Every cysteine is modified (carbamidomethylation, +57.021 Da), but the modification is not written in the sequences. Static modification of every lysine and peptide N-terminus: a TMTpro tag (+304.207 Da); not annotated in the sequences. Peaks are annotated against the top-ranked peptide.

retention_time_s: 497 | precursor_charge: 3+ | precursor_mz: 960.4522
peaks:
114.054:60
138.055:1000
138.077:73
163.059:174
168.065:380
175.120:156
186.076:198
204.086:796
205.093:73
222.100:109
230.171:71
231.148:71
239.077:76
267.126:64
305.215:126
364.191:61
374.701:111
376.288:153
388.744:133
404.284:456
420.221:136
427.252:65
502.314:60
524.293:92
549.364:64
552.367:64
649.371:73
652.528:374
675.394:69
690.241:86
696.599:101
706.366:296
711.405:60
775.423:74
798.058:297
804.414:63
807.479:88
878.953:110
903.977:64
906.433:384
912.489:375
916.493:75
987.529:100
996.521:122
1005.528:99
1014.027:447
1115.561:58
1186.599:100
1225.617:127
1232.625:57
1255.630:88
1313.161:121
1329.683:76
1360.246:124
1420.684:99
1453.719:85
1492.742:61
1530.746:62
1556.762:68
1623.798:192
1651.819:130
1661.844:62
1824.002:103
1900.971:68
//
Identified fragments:
- 138.055: HexNAc fragment oxonium
- 168.065: HexNAc-2H2O oxonium
- 175.120: y_1
- 186.076: HexNAc-H2O oxonium
- 204.086: HexNAc oxonium
- 305.215: whole tag
- 376.288: a_1
- 404.284: b_1
- 649.371: b_3
- 798.058: Y3 3+
- 912.489: Y0 2+
- 916.493: y_7
- 987.529: y_8
- 1014.027: Y1 2+
- 1115.561: Y2 2+
- 1420.684: y_12
- 1824.002: Y0
Potential peptides:
- VMN(HexNAc2Hex4)STAISLQWNR picked at isotope +1 | strong, 90%
Monoisotopic mass: 2877.3385 Da
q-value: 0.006
Species: Homo sapiens

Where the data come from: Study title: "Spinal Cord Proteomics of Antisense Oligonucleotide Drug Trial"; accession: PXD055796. Sample origin: Homo sapiens. Proteolysis: trypsin. Mass spectrometer Orbitrap Astral, fragmentation HCD.